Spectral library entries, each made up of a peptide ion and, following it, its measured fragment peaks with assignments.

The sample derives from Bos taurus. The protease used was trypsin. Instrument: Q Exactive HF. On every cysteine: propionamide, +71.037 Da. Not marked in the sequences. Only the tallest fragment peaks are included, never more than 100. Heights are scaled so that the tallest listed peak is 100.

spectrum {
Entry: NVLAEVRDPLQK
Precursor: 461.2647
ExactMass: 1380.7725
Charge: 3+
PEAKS
moz:1143.720; intensity:5
moz:1023.555; intensity:8
moz:1022.566; intensity:9
moz:894.498; intensity:9
moz:809.422; intensity:12
moz:781.428; intensity:7
moz:684.365; intensity:36
moz:662.361; intensity:30
moz:639.355; intensity:5
moz:584.837; intensity:41; ann:y10++
moz:571.286; intensity:12
moz:548.320; intensity:7
moz:528.297; intensity:24; ann:y9++
moz:492.777; intensity:11; ann:y8++
moz:486.572; intensity:5
moz:485.309; intensity:37; ann:y4
moz:449.912; intensity:11
moz:435.235; intensity:5
moz:432.218; intensity:5
moz:429.088; intensity:9
moz:428.255; intensity:12; ann:y7++
moz:426.908; intensity:7
moz:359.028; intensity:10
moz:275.169; intensity:6; ann:y2
moz:265.154; intensity:5
moz:261.158; intensity:7
moz:258.144; intensity:13; ann:y2-NH3
moz:257.160; intensity:5; ann:y2-H2O
moz:240.135; intensity:5
moz:233.165; intensity:17
moz:224.177; intensity:5
moz:223.556; intensity:5
moz:214.118; intensity:20; ann:b2
moz:212.967; intensity:22
moz:186.994; intensity:5
moz:186.123; intensity:100; ann:a2
moz:185.129; intensity:9; ann:internal LA
moz:169.097; intensity:12
moz:166.087; intensity:5
moz:157.133; intensity:5; ann:internal LA-CO
moz:147.113; intensity:18; ann:y1
moz:141.727; intensity:4
moz:141.102; intensity:15
moz:130.086; intensity:10; ann:y1-NH3
moz:129.102; intensity:19; ann:y1-H2O
moz:128.128; intensity:6
moz:127.086; intensity:8
moz:120.081; intensity:24
moz:110.070; intensity:4
moz:101.071; intensity:10; ann:immonium Q
}
Certainty: near certain, 99%

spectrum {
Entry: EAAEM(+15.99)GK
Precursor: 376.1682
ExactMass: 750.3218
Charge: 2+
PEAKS
moz:622.286; intensity:4; ann:y6
moz:594.317; intensity:1
moz:593.322; intensity:1
moz:576.297; intensity:8
moz:558.288; intensity:3; ann:y6-CH4SO
moz:551.247; intensity:53; ann:y5
moz:548.304; intensity:6
moz:533.238; intensity:6; ann:y5-H2O
moz:523.248; intensity:2
moz:516.222; intensity:1
moz:515.225; intensity:6
moz:487.249; intensity:26; ann:y5-CH4SO
moz:480.211; intensity:42; ann:y4
moz:469.240; intensity:2
moz:462.200; intensity:27; ann:y4-H2O
moz:460.223; intensity:1
moz:452.215; intensity:2
moz:451.228; intensity:3
moz:416.213; intensity:13; ann:y4-CH4SO
moz:409.230; intensity:9
moz:398.202; intensity:15
moz:383.154; intensity:7; ann:b4-H2O
moz:367.196; intensity:9
moz:366.694; intensity:4
moz:359.184; intensity:2
moz:358.688; intensity:3
moz:358.190; intensity:3
moz:355.162; intensity:1
moz:351.169; intensity:59; ann:y3
moz:348.120; intensity:5; ann:internal AEM(+15.99)
moz:345.693; intensity:4
moz:342.188; intensity:5
moz:335.206; intensity:1
moz:335.162; intensity:29
moz:335.117; intensity:1
moz:334.689; intensity:2
moz:333.158; intensity:2; ann:y3-H2O
moz:330.171; intensity:2
moz:330.111; intensity:3; ann:internal AEM(+15.99)-H2O
moz:326.157; intensity:12
moz:311.645; intensity:7; ann:y6++
moz:302.641; intensity:6; ann:y6-H2O++
moz:297.165; intensity:1
moz:288.653; intensity:2
moz:287.171; intensity:19; ann:y3-CH4SO
moz:277.085; intensity:6; ann:internal EM(+15.99)
moz:276.128; intensity:42; ann:y5++
moz:274.655; intensity:4
moz:270.144; intensity:2
moz:267.122; intensity:8; ann:y5-H2O++
moz:259.074; intensity:3; ann:internal EM(+15.99)-H2O
moz:258.613; intensity:4
moz:258.117; intensity:18
moz:254.113; intensity:8; ann:b3-H2O
moz:244.129; intensity:8; ann:a3
moz:235.121; intensity:3
moz:231.604; intensity:1; ann:y4-H2O++
moz:226.118; intensity:19
moz:213.086; intensity:3
moz:212.962; intensity:3
moz:205.064; intensity:1; ann:internal M(+15.99)G
moz:204.134; intensity:43; ann:y2
moz:201.108; intensity:1
moz:201.086; intensity:36; ann:b2
moz:199.605; intensity:2
moz:195.077; intensity:2
moz:187.107; intensity:2; ann:y2-NH3
moz:186.123; intensity:7; ann:y2-H2O
moz:186.087; intensity:6
moz:183.113; intensity:4
moz:183.076; intensity:53; ann:b2-H2O
moz:175.118; intensity:28
moz:173.092; intensity:34; ann:a2
moz:169.060; intensity:3
moz:158.092; intensity:3
moz:155.081; intensity:100
moz:147.112; intensity:9; ann:y1
moz:143.081; intensity:9; ann:internal AA
moz:130.097; intensity:2
moz:130.086; intensity:4; ann:y1-NH3
moz:129.102; intensity:13; ann:y1-H2O
moz:129.066; intensity:2
moz:127.086; intensity:3
moz:115.087; intensity:9; ann:internal AA-CO
moz:113.071; intensity:2
moz:112.087; intensity:4
moz:110.071; intensity:3
moz:110.060; intensity:2
moz:102.055; intensity:37; ann:a1
moz:101.107; intensity:2; ann:immonium K
moz:84.081; intensity:10; ann:immonium K-NH3
moz:84.045; intensity:19; ann:immonium E-H2O
moz:75.055; intensity:4
moz:74.060; intensity:2
moz:72.081; intensity:2
moz:70.065; intensity:7
moz:61.248; intensity:2
moz:60.056; intensity:5
moz:56.050; intensity:4
moz:53.355; intensity:2
}
Certainty: near certain, 99%